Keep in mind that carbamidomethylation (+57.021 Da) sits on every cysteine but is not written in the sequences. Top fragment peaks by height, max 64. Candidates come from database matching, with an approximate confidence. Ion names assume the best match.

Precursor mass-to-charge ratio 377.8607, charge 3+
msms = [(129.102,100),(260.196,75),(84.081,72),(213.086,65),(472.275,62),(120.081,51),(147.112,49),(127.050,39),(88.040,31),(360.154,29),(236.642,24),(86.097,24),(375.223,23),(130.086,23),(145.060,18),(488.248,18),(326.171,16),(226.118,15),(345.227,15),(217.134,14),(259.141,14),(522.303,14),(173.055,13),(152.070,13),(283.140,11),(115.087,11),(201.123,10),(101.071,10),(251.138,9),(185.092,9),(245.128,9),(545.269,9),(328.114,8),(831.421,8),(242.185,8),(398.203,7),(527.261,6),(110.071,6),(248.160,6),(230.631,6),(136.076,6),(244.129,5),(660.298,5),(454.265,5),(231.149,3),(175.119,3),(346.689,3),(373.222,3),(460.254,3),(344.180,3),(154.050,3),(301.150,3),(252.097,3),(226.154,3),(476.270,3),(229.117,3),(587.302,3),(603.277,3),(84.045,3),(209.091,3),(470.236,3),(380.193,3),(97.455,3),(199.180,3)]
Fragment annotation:
84.081: Imm-K-NH3
86.097: Imm-L/I
88.040: Imm-D
120.081: Imm-F
129.102: y1-H2O
130.086: y1-NH3
145.060: a2
147.112: y1
173.055: b2
185.092: internal DP-CO
201.123: internal DL-CO
213.086: internal DP
217.134: internal PF-CO
226.154: internal KP
229.117: internal DL
236.642: y4(2+)
242.185: y2-H2O
244.129: internal DK
245.128: internal PF
260.196: y2
283.140: b3-H2O
301.150: b3
326.171: internal PDL
328.114: internal DPD
360.154: internal PFD
373.222: internal KPF
375.223: y3
380.193: b4-H2O
398.203: b4
454.265: y4-H2O
472.275: y4
488.248: internal DKPF
527.261: b5-H2O
545.269: b5
587.302: y5
660.298: b6
831.421: y7
Shortlist:
* GDKPFDPDLK | 99%
Mods: none; Elemental formula: C51H78N12O17; Monoisotopic mass: 1130.5608 Da; Mass error: -0.5 ppm; Bond coverage: 8 of 9; Stretches of unproven order: G1-D2

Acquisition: Proteins were proteolysed with trypsin.